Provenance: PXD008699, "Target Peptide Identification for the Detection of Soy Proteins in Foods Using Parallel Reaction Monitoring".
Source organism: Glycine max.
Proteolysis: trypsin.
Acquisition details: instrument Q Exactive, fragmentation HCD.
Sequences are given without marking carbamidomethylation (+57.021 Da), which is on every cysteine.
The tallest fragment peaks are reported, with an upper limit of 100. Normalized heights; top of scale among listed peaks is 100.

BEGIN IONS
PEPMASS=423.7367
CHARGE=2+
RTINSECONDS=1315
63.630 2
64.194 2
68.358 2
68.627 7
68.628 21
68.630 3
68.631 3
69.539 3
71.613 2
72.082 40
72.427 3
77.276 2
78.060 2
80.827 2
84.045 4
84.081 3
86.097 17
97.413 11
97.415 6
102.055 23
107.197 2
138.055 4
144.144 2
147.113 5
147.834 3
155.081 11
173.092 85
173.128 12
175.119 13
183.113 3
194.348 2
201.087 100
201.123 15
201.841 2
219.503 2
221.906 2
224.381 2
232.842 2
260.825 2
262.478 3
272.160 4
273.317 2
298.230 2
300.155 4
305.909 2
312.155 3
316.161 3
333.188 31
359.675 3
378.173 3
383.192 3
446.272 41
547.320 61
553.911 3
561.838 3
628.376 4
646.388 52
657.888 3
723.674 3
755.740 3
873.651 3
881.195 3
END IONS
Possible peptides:
1. AEVTLGTR, 0.99
PTMs: none | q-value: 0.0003 | Protein's organism: Glycine max | Order not shown by the fragments: A1-E2, G6-T7
Peak identities: 72.08 imm V; 84.05 imm E-H2O; 86.10 imm L/I; 102.06 imm E; 173.09 a2; 173.13 VT-CO internal; 175.12 y1; 183.11 VT-H2O internal; 201.09 b2; 201.12 VT internal; 272.16 a3; 300.16 b3; 316.16 y3-NH3; 333.19 y3; 383.19 b4-H2O; 446.27 y4; 547.32 y5; 628.38 y6-H2O; 646.39 y6